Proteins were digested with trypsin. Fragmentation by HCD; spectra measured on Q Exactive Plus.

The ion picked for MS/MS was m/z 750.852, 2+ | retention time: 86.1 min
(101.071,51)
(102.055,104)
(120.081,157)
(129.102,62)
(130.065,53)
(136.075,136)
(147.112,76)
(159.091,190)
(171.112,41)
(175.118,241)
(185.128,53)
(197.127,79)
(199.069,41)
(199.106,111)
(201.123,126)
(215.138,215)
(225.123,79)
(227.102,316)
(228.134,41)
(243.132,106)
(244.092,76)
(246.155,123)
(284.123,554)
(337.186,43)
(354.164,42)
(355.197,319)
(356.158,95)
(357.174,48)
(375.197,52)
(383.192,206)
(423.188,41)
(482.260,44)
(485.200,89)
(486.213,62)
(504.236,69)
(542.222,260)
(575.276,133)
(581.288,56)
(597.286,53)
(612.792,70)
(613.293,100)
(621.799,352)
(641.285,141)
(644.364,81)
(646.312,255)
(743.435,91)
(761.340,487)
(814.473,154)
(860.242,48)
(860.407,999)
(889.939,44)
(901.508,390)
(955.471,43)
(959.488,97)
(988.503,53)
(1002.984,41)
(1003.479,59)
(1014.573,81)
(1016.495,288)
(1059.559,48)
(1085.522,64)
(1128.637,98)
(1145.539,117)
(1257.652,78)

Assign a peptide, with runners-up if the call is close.
1) [-17.0265]-QFPEGVVDAAEEAR: secure

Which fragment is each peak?
101.071 [imm(Q)]; 102.055 [imm(E)]; 120.081 [imm(F)]; 175.118 [y1+]; 199.106 [PE-CO internal]; 227.102 [PE internal]; 246.155 [y2+]; 284.123 [PEG internal]; 356.158 [b3+]; 357.174 [VDAA internal]; 375.197 [y3+]; 383.192 [PEGV internal]; 482.260 [PEGVV internal]; 485.200 [b4+]; 504.236 [y4+]; 542.222 [b5+]; 575.276 [y5+]; 597.286 [PEGVVD internal]; 612.792 [y12-H2O++]; 613.293 [a6+]; 621.799 [y12++]; 641.285 [b6+]; 646.312 [y6+]; 761.340 [y7+]; 860.407 [y8+]; 1016.495 [y10+]; 1145.539 [y11+]

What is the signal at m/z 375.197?
Peak m/z 375.197 -> y3+: the last 3 residues (EAR), charge 1+.

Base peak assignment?
The m/z 860.407 peak is y8+, meaning the last 8 residues (VDAAEEAR), charge 1+.